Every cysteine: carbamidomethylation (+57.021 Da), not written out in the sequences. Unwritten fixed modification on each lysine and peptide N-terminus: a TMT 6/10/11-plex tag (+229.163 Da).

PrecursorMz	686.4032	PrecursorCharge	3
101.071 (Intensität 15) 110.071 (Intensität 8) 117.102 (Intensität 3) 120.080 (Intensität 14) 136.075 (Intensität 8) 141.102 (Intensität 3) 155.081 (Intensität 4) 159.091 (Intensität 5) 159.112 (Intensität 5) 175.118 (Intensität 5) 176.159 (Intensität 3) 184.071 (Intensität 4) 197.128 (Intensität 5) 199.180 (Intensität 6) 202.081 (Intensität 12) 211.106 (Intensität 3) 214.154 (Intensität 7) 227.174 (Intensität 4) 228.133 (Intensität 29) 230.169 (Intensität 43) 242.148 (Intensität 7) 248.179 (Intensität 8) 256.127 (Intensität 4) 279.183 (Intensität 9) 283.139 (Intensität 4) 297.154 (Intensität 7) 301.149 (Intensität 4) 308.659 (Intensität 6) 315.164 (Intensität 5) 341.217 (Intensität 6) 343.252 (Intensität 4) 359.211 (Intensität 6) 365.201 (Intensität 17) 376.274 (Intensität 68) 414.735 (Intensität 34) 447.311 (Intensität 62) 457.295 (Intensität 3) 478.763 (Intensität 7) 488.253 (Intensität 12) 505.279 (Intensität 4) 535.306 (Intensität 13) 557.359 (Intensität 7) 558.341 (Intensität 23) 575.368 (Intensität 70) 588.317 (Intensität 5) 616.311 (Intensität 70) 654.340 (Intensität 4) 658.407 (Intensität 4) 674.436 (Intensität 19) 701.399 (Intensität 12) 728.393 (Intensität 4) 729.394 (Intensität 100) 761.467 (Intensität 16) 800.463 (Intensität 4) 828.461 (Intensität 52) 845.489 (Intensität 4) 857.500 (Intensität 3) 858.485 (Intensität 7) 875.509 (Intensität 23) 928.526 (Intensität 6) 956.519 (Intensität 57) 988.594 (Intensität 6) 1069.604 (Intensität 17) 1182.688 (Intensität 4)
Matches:
1) EEQIVQLLNSVQAK | 99%
Modified residues: only the fixed ones
Intensity explained: 81%
Backbone bonds with an ion: 13 of 13
Species: Mus musculus
Neutral mass: 2056.188 Da
Order taken from the database: none
Labelled peaks: 376.274 y1+; 447.311 y2+; 575.368 y3+; 674.436 y4+; 761.467 y5+; 875.509 y6+; 988.594 y7+; 359.211 b1+; 488.253 b2+; 616.311 b3+; 729.394 b4+; 828.461 b5+; 956.519 b6+; 1069.604 b7+; 1182.688 b8+; 557.359 y3-H2O+; 558.341 y3-NH3+; 857.500 y6-H2O+; 858.485 y6-NH3+; 588.317 a3+; 701.399 a4+; 800.463 a5+; 928.526 a6+; 184.071 int. NS-H2O; 199.180 int. LL-CO; 202.081 int. NS; 214.154 int. QI-CO; 227.174 int. LL; 228.133 int. VQ; 242.148 int. QI; 283.139 int. NSV-H2O; 297.154 int. LNS-H2O; 301.149 int. NSV; 315.164 int. LNS; 341.217 int. QIV; 101.071 immonium Q; 230.169 intact tag

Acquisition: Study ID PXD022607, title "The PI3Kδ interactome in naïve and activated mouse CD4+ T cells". Species: Mus musculus. Recorded for this sample: material: CD4+ T cell blasts; extract: streptavidin affinity purification; mixed: p110δ-AviTag vs control pull-down, unstimulated vs TCR-stimulated. Digestion of the proteins employed trypsin. Acquisition: HCD on Q Exactive Plus.